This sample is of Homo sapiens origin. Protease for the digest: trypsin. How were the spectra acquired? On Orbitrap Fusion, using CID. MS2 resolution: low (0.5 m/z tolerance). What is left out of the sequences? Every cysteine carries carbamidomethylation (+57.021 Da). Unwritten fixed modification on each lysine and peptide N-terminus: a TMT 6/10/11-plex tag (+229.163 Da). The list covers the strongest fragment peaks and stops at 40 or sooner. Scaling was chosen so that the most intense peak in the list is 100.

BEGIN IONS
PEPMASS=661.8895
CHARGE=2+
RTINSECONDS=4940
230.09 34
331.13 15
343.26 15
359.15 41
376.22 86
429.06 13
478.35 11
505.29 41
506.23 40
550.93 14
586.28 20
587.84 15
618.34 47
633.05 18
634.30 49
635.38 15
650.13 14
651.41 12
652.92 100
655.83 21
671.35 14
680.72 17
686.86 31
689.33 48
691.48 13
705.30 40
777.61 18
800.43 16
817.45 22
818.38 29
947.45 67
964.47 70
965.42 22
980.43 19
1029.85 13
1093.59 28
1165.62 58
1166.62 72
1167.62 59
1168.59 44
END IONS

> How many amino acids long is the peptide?
Its length is 7 residues.

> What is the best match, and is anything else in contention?
EFQALEK, 0.99

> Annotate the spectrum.
m/z 376.22: y1
m/z 505.29: y2
m/z 618.34: y3
m/z 689.33: y4
m/z 817.45: y5
m/z 964.47: y6
m/z 359.15: b1
m/z 634.30: b3
m/z 705.30: b4
m/z 818.38: b5
m/z 947.45: b6
m/z 671.35: y4-H2O
m/z 331.13: a1
m/z 478.35: a2
m/z 800.43: b5-H2O or y5-NH3
m/z 652.92: precursor-H2O 2+
m/z 635.38: b3 isotope
m/z 965.42: y6 isotope

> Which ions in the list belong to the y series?
y1, y2, y3, y4, y5 and y6.

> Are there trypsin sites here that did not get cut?
No missed cleavages.

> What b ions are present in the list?
b1, b3, b4, b5 and b6.